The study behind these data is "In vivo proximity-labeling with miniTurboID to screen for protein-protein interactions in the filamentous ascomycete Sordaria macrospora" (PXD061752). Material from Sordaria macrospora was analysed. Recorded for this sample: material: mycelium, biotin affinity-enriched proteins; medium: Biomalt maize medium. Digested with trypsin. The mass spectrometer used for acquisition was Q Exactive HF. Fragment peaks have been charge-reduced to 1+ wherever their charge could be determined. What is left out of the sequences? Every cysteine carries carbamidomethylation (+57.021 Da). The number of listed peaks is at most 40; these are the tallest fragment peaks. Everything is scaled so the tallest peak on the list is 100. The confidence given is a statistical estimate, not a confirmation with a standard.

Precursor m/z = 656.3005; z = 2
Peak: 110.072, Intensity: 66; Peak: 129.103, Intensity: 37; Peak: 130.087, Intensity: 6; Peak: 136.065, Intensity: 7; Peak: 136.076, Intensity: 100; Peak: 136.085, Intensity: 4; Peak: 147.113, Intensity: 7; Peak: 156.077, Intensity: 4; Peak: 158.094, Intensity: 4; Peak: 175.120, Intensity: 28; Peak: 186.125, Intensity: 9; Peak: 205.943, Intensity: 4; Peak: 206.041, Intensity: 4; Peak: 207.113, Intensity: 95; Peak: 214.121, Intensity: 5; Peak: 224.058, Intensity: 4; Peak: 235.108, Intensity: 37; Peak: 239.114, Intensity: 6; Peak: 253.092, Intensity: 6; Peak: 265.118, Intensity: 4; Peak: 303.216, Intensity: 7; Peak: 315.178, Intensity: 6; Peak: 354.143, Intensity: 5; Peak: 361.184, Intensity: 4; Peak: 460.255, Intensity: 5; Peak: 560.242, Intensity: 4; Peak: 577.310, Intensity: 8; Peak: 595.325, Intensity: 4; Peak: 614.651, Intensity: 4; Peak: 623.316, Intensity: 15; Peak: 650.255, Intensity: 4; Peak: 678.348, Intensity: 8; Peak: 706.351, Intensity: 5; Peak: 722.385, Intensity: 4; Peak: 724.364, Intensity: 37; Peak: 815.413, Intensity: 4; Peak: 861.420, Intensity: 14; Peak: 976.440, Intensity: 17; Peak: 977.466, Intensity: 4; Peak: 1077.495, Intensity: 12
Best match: AYTDHTYVAS[Formyl]R (prob. 85%); alternatively other (prob. 15%)
Modified residues: formylation on S10; Molecular formula: C57H82N16O20; Mass error: -2.0 ppm; Matched intensity: 77%; Bonds covered: 8 of 10; Protein: BCAS2 protein (SMACR_03234, A0A8S8ZWN6); Precursor neutral mass: 1310.586 Da; Order not shown by the fragments: A1-Y2, A9-S10
Peak annotations:
136.076	immonium Y
207.113	a2
110.072	immonium H
724.364	y6
235.108	b2
175.120	y1
976.440	y8
623.316	y5
861.420	y7
1077.495	y9
239.114	int HT
253.092	int DH
354.143	int TDH
460.255	y4
706.351	y6-H2O
361.184	y3
265.118	int YT
560.242	b10-H2O^2
158.094	y1-NH3